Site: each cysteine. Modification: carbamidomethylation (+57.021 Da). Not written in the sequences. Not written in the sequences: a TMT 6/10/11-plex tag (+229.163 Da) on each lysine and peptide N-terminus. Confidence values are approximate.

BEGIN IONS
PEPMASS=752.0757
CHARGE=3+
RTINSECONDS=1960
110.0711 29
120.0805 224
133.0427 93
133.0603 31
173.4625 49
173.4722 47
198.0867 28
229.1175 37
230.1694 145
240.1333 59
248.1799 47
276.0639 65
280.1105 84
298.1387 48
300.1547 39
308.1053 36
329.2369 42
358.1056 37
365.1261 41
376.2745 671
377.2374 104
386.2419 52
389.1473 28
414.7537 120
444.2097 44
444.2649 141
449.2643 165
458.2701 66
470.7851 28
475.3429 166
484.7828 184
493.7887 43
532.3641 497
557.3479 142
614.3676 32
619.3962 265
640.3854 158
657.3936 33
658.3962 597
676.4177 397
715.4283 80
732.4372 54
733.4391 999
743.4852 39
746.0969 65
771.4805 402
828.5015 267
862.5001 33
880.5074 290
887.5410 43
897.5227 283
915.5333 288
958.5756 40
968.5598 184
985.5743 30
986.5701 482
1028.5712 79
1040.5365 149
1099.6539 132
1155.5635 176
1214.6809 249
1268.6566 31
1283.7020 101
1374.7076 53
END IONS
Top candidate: VDLTIGSALDCFGGSGVK - 99%
Modifications: only the fixed ones | Theoretical neutral mass: 2253.2081 Da | Error: -1.2 ppm | Organism: Chaetomium thermophilum | Measured neutral mass: 2253.205 Da | Residues whose order the peaks leave open: none
Annotation: 120.0805 [immonium F], 133.0427 [immonium C(cam)], 229.1175 [internal-DL], 230.1694 [whole tag], 276.0639 [internal-DC], 280.1105 [internal-CF-28], 300.1547 [internal-ALD], 308.1053 [internal-CF], 329.2369 [b1], 365.1261 [internal-CFG], 376.2745 [y1], 389.1473 [internal-LDC], 444.2649 [b2], 475.3429 [y2], 532.3641 [y3], 557.3479 [b3], 619.3962 [y4], 640.3854 [b4-18], 658.3962 [b4], 676.4177 [y5], 715.4283 [y6-18], 733.4391 [y6], 743.4852 [a5], 771.4805 [b5], 828.5015 [b6], 862.5001 [y7-18], 880.5074 [y7], 887.5410 [a7], 897.5227 [b7-18], 915.5333 [b7], 958.5756 [a8], 968.5598 [b8-18], 986.5701 [b8], 1040.5365 [y8], 1099.6539 [b9], 1155.5635 [y9], 1214.6809 [b10], 1268.6566 [y10], 1374.7076 [b11]

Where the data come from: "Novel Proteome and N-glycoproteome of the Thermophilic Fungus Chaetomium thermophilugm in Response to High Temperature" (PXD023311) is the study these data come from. The sample material stems from Thermochaetoides thermophila. Sample conditions: strain: CGMCC 3.17990; material: mycelium; medium: CCM medium; time: 3 days growth; temperature: 30, 50 and 55 °C mixed in one TMT set; fraction: 12. The protease used was trypsin. Fragmentation by HCD; spectra measured on Q Exactive Plus.